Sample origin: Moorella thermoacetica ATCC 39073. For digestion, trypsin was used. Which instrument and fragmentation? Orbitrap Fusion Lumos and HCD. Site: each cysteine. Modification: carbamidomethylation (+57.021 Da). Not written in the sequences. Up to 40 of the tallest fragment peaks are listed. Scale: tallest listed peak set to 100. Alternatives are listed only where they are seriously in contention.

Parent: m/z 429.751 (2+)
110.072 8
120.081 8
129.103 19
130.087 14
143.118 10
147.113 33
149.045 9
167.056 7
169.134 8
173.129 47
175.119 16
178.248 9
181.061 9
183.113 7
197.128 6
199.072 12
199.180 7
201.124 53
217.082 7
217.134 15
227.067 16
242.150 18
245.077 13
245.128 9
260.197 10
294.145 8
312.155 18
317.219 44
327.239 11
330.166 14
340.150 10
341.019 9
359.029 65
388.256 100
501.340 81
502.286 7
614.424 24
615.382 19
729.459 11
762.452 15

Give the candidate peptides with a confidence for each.
EDILAGLK (prob. 99%)

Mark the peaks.
y1-H2O (129.103), y1-NH3 (130.087), y1 (147.113), a2 (217.082), b2-H2O (227.067), int LAG (242.150), b2 (245.077), y2 (260.197), y3 (317.219), a3 (330.166), b3-H2O (340.150), y4 (388.256), y5 (501.340), y6 (614.424)